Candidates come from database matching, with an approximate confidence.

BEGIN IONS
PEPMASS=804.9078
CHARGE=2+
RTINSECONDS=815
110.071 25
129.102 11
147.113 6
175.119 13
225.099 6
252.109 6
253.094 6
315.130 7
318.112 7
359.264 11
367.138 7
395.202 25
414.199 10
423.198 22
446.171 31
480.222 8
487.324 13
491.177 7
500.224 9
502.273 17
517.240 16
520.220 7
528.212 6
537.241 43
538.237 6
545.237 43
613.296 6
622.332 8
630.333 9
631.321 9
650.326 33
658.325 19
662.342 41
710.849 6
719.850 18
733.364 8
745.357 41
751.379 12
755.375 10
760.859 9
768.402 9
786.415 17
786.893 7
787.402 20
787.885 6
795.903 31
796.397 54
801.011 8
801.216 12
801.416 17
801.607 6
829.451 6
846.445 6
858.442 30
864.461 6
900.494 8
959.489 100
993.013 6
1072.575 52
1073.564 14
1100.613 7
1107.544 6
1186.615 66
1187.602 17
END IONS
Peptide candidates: {"VADHNITINEAQQR": "99%"}
Modified residues: none; Elemental formula: C66H109N23O24; Theoretical neutral mass: 1607.8016 Da; Precursor mass error: -0.3 ppm; Backbone bonds with an ion: 11 of 13; From protein: Membrane protein insertase YidC (yidC, B2URJ4); Position in protein: 118-131; Species: Akkermansia muciniphila; Measured neutral mass: 1607.801 Da; Order taken from the database: A11-Q13
Peak assignments: 959.489 y8, 1186.615 y10, 796.397 parent-NH3^2, 1072.575 y9, 537.241 b5, 662.342 y11^2, 745.357 y6, 650.326 b6, 795.903 parent-H2O^2, 858.442 y7, 110.071 imm. H, 395.202 a4, 423.198 b4, 719.850 y12^2, 502.273 y4, 175.119 y1, 751.379 b7, 755.375 y13^2, 631.321 y5, 622.332 a6, 733.364 b7-H2O, 480.222 int. DHNI, 367.138 int. DHN, 520.220 b5-NH3, 315.130 int. NEA, 710.849 y12-H2O^2, 846.445 b8-H2O, 864.461 b8, 1107.544 b10, 253.094 int. DH, 225.099 int. DH-CO, 252.109 int. HN

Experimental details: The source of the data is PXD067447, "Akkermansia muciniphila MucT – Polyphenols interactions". The material is from Akkermansia muciniphila ATCC BAA-835. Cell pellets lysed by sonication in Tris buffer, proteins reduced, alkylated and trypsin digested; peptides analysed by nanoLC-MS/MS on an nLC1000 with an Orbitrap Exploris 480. Experimental condition: strain: MucT (ATCC BAA-835); material: cells; medium: basal medium; treatment: vehicle control; time: 21 h. Proteins were digested with trypsin. Spectra were recorded on Orbitrap Exploris 480 using HCD fragmentation.